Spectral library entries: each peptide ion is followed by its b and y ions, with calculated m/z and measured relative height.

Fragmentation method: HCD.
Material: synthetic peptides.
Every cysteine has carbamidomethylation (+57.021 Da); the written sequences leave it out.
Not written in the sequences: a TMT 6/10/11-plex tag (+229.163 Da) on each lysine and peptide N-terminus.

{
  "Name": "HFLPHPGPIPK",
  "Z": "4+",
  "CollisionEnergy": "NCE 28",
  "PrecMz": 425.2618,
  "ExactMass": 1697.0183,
  "masses": [237.168,257.652,287.836,314.194,320.187,339.194,362.721,367.229,371.545,376.276,419.273,431.250,473.328,479.777,508.287,514.298,556.814,613.356,627.382,724.434,861.493],
  "heights": [54,3,1,6,1,44,4,8,1,31,3,43,100,2,62,9,3,10,15,1,6],
  "assignment": ["y2++","b2++","b5+++","b3++","b6+++","b7+++","b4++","b1","b8+++","y1","y6++","b5++","y2","b6++","b7++","b2","b8++","b9++","b3","b4","b5"]
}

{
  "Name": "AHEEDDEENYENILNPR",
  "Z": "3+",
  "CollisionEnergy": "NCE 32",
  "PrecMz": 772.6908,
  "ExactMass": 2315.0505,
  "masses": [175.119,219.637,272.172,284.158,301.207,348.679,386.215,406.193,438.266,463.706,499.299,528.228,567.309,592.749,612.383,649.770,696.351,726.426,731.302,795.823,811.378,852.845,855.468,909.387,926.405,1018.532,1055.448,1132.575,1184.490,1261.617,1298.533],
  "heights": [14,3,68,11,9,17,41,24,30,100,53,73,15,71,21,75,10,62,35,18,17,16,58,8,20,20,12,21,10,6,11],
  "assignment": ["y1","b2++","y2","b3++","b1","b4++","y3","b5++","b2","b6++","y4","b7++","b3","b8++","y5","b9++","b4","y6","b10++","b11++","b5","b12++","y7","b13++","b6","y8","b7","y9","b8","y10","b9"]
}

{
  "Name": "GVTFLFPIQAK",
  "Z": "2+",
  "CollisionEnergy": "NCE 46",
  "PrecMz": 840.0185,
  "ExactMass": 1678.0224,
  "masses": [287.192,376.276,386.260,447.313,487.308,575.371,634.376,688.456,747.460,785.508,894.529,932.577],
  "heights": [70,36,60,29,100,20,92,5,43,19,12,3],
  "assignment": ["b1","y1","b2","y2","b3","y3","b4","y4","b5","y5","b6","y6"]
}

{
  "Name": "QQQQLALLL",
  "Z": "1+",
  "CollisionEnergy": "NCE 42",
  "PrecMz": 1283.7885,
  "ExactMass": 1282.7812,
  "masses": [245.186,358.229,486.287,614.346,742.405,855.489,926.526],
  "heights": [1,100,73,69,71,24,12],
  "assignment": ["y2","b1","b2","b3","b4","b5","b6"]
}

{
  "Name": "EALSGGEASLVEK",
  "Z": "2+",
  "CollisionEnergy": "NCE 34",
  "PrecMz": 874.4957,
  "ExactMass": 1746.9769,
  "masses": [359.213,376.276,430.250,505.318,543.334,604.387,630.366,687.387,717.471,744.409,804.503,873.452,875.540,944.489,1004.583,1031.521,1061.604,1118.625,1144.605,1205.657,1243.673,1318.742,1372.716,1389.779],
  "heights": [78,100,91,75,85,51,47,18,21,18,30,60,55,34,11,34,15,38,31,59,30,24,26,30],
  "assignment": ["b1","y1","b2","y2","b3","y3","b4","b5","y4","b6","y5","b7","y6","b8","y7","b9","y8","y9","b10","y10","b11","y11","b12","y12"]
}

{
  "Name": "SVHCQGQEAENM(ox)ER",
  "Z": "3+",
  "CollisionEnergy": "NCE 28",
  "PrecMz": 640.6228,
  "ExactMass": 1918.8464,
  "masses": [175.119,357.184,416.271,421.213,449.724,513.753,553.330,565.240,578.274,613.793,678.314,684.269,694.282,713.360,765.320,894.362,1079.442],
  "heights": [14,43,14,71,43,86,57,29,100,29,29,43,29,14,43,57,43],
  "assignment": ["y1","b4++","b2","b5++","b6++","b7++","b3","y4","b8++","b9++","b10++","y11++","y5","b4","y6","y7","y9"]
}

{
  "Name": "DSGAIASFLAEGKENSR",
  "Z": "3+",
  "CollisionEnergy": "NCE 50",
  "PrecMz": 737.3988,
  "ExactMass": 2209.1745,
  "masses": [175.119,262.151,345.197,376.194,432.229,460.262,489.251,505.237,560.288,673.372,744.409,769.412,831.441,919.516,978.509,1048.558,1091.593,1119.596,1232.680],
  "heights": [32,7,26,11,12,3,42,3,100,44,27,1,15,5,2,3,2,4,2],
  "assignment": ["y1","y2","b1","y3","b2","y6++","b3","y4","b4","b5","b6","y12++","b7","y6","b8","y7","b9","y8","y9"]
}

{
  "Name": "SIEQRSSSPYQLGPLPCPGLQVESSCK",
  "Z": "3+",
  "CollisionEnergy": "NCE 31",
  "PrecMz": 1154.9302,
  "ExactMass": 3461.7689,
  "masses": [376.276,667.353,710.370,746.883,747.368,795.895,803.425,831.936,839.413,929.474,937.004,938.481,1065.546,1066.540,1104.585,1333.698,1590.782],
  "heights": [29,57,29,43,29,71,43,43,29,29,100,29,43,29,14,57,43],
  "assignment": ["y1","y10++","y4","b11++","y11++","y12++","b12++","b13++","y5","y15++","b15++","y6","b17++","y7","b8","y10","y12"]
}

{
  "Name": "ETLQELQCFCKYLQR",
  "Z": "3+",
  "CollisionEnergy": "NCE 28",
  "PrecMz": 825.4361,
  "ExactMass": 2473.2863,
  "masses": [175.119,303.178,359.213,460.260,468.795,548.810,573.345,579.325,622.345,701.403,702.360,766.389,822.931,830.446,887.453,936.583,943.530,948.492,951.482,1008.024,1030.023,1058.548,1071.588,1086.565,1096.614,1150.595,1231.619,1243.682,1403.713,1531.771,1644.855,1773.898],
  "heights": [66,14,44,41,5,7,49,15,12,51,19,12,29,100,12,7,39,19,20,17,19,29,24,15,19,46,8,15,25,14,5,7],
  "assignment": ["y1","y2","b1","b2","y5++","y6++","b3","y4","y7++","b4","y8++","y9++","y10++","b5","y11++","y5","b6","b11++","y12++","y13++","b12++","y14++","b7","b13++","y6","b14++","b8","y7","y8","y9","y10","y11"]
}

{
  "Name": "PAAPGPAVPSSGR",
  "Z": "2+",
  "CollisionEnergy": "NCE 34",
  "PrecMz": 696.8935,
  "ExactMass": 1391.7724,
  "masses": [175.119,232.140,319.172,327.223,398.260,406.204,462.749,469.297,503.257,566.350,602.326,623.371,770.416,791.461,827.437,890.530,924.490,995.527,1066.564,1218.668],
  "heights": [9,2,2,2,54,1,2,100,21,2,3,9,5,12,5,17,59,11,5,3],
  "assignment": ["y1","y2","y3","b1","b2","y4","y10++","b3","y5","b4","y6","b5","y8","b7","y9","b8","y10","y11","y12","b12"]
}